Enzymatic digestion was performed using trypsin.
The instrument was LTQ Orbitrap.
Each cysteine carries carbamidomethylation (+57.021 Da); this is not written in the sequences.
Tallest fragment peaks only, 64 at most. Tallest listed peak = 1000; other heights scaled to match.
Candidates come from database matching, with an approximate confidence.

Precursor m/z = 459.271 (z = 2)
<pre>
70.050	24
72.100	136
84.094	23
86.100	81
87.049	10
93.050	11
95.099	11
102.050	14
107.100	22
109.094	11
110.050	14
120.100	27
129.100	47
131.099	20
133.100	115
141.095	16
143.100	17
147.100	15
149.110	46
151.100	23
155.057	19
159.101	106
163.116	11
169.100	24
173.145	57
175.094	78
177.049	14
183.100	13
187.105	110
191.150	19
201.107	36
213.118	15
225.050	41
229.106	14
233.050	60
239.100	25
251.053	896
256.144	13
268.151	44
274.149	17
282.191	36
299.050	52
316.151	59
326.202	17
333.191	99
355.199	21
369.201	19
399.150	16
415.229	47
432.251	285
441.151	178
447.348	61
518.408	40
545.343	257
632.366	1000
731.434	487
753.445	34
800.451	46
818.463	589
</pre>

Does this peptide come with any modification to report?
No reportable modification.

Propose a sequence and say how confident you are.
VSVSIVGTR
Conf.: 0.99
Other possibilities: n/a

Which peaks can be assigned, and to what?
  187.105 b2
  333.191 y3
  355.199 b4-18
  415.229 y4-17
  432.251 y4
  545.343 y5
  632.366 y6
  731.434 y7
  800.451 y8-18
  818.463 y8

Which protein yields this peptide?
Polyunsaturated fatty acid lipoxygenase ALOX15B (ALOX15B, O15296), residues 22 to 30.

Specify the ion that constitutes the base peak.
At m/z 632.366: y6, corresponding to the last 6 residues (SIVGTR), charge 1+.